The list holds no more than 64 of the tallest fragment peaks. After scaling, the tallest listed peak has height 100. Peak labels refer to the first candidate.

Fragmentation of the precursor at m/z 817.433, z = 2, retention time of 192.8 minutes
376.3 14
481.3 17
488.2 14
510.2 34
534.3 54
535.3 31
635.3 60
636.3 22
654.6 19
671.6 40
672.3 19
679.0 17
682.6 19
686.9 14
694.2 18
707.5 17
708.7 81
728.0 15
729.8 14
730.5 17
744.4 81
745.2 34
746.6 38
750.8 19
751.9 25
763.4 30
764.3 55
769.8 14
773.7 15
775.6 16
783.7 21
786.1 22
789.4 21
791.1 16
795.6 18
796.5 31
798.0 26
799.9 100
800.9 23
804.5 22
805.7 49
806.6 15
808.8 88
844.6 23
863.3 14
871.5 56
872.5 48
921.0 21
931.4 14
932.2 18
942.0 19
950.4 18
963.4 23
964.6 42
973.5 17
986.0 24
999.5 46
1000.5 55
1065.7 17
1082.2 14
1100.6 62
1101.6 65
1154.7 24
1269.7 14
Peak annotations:
y5	534.3
y6 +T	635.3
y7 +Q	763.4
y9 +TV	963.4
b6	871.5
b7 +Q	999.5
b8 +T	1100.6
a5	744.4
precursor-H2O²⁺	808.8
y6 iso1	636.3
ID: (tmt)-NDVITVQTPAFAE
ID confidence: 55%
Neutral mass: 1632.851 Da

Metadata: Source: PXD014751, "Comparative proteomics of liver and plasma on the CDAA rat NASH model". organism=Rattus norvegicus. Sample conditions: strain: Han Wistar (RjHan:WI); time: 12 weeks on diet; diet: CDAA and CSAA animals mixed in one TMT plex. The peptides result from digestion with trypsin. Measured on Orbitrap Fusion Lumos (CID). The fragment scans are low resolution (about ±0.5 m/z).